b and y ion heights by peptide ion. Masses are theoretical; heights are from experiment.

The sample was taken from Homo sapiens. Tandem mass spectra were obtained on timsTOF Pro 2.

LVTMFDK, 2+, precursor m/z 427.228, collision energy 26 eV
[
> 213.160: 84 (b2)
> 262.140: 102 (y2)
> 314.207: 51 (b3)
> 409.208: 185 (y3)
> 445.248: 29 (b4)
> 540.249: 110 (y4)
> 641.296: 999 (y5)
> 740.365: 349 (y6)
]

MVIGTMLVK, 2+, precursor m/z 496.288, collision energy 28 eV
[
> 246.181: 47 (y2)
> 359.265: 55 (y3)
> 401.222: 43 (b4)
> 490.306: 134 (y4)
> 502.269: 28 (b5)
> 591.353: 116 (y5)
> 633.310: 106 (b6)
> 648.375: 583 (y6)
> 746.394: 114 (b7)
> 761.459: 999 (y7)
> 860.527: 262 (y8)
]

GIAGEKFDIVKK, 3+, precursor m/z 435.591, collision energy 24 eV
[
> 275.208: 93 (y2)
> 374.276: 162 (y3)
> 428.214: 99 (b5)
> 439.279: 144 (y7 2+)
> 487.360: 20 (y4)
> 532.311: 111 (y9 2+)
> 567.830: 999 (y10 2+)
> 579.830: 140 (b11 2+)
> 602.387: 160 (y5)
> 624.372: 42 (y11 2+)
> 703.377: 40 (b7)
> 749.456: 105 (y6)
> 818.404: 113 (b8)
> 877.551: 20 (y7)
> 931.488: 49 (b9)
> 1006.593: 85 (y8)
]